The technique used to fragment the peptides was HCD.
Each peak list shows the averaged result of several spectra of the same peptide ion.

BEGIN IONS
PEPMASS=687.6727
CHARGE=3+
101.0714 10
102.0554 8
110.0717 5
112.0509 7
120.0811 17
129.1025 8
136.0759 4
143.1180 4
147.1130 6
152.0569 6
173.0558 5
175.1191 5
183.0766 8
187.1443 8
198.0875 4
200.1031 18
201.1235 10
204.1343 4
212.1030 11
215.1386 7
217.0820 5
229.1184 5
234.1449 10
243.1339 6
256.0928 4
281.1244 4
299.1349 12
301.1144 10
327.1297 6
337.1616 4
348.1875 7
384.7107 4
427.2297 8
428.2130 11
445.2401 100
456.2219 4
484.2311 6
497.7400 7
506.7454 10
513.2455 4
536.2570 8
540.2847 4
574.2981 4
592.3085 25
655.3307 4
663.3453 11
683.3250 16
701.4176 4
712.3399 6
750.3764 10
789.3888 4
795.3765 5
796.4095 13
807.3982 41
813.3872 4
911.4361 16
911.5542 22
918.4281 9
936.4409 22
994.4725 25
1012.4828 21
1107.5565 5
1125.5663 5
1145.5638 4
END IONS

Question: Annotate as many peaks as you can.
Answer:
mz,ion
147.1130,y1
234.1449,y2
348.1875,y3
445.2401,y4
592.3085,y5
663.3453,y6
750.3764,y7
807.3982,y8
936.4409,y9
200.1031,b2
536.2570,b5
683.3250,b6
796.4095,b7
911.4361,b8
456.2219,b8(2+)
1012.4828,b9
506.7454,b9(2+)
1125.5663,b10
129.1025,y1-H2O
427.2297,y4-H2O
428.2130,y4-NH3
574.2981,y5-H2O
789.3888,y8-H2O
918.4281,y9-H2O
183.0766,b2-NH3
994.4725,b9-H2O
497.7400,b9-H2O(2+)
1107.5565,b10-H2O
655.3307,a6
187.1443,internal-TL-CO
201.1235,internal-ID-CO
212.1030,internal-PN
215.1386,internal-TL
217.0820,internal-DT
229.1184,internal-ID
243.1339,internal-LE
281.1244,internal-PNS-H2O
299.1349,internal-PNS
337.1616,internal-AQH
484.2311,internal-AQHF
513.2455,internal-HFID
101.0714,imm(Q)
102.0554,imm(E)
110.0717,imm(H)
120.0811,imm(F)

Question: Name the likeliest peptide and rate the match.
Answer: AQAQHFIDTLEGSAFPNSK
Estimated confidence: 99%

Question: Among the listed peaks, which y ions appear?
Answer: y1, y2, y3, y4, y5, y6, y7, y8 and y9.

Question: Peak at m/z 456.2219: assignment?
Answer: Peak at m/z 456.2219, assigned b8(2+): the first 8 residues (AQAQHFID), charge 2+.